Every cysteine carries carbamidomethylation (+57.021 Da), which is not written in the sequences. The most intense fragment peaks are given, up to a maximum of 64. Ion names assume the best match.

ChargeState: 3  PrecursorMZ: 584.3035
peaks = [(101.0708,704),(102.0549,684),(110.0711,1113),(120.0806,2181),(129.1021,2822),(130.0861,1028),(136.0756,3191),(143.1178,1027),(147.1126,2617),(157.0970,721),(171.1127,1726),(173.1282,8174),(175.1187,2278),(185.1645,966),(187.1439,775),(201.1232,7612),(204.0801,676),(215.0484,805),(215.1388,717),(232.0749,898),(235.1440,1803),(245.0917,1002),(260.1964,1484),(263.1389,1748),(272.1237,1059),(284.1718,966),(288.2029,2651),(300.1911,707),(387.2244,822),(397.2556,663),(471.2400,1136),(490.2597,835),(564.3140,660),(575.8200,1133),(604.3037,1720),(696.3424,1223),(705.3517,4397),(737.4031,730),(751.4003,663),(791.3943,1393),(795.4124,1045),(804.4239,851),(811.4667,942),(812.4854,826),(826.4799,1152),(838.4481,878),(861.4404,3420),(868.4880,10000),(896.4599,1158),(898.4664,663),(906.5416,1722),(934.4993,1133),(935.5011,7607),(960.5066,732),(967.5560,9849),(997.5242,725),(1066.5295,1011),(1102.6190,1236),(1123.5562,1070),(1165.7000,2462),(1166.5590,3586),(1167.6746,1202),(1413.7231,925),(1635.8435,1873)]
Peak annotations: y1 at 175.1187, y2 at 288.2029, y4 at 490.2597, y5 at 604.3037, y6 at 705.3517, y7 at 804.4239, y8 at 861.4404, y9 at 960.5066, b2 at 263.1389, b7 at 791.3943, a2 at 235.1440, int DVG at 272.1237, imm(Y) at 136.0756
Top hit: VYVSNLDVGVTNSDIR
Estimated confidence: near certain, 99%
Molecular formula: C75H123N21O27
Monoisotopic mass: 1749.8897 Da
Mass error: -0.6 ppm
Share of listed intensity explained: 21%
Precursor neutral mass: 1749.889 Da
Order taken from the database: V1-Y2, V3-D7, S13-D14

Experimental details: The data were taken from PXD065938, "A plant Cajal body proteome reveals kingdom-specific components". Biological source: Nicotiana benthamiana. Sample conditions: material: leaf nuclear fractions and isolated Cajal bodies; extract: fluorescence-activated sorted nuclei and particles, crosslink reversed; method: label-free, Orbitrap Exploris 480, top20 HCD; pooled peak list. Proteins were cut into peptides with trypsin. Fragments with a clear isotope pattern were recalculated as singly charged ions.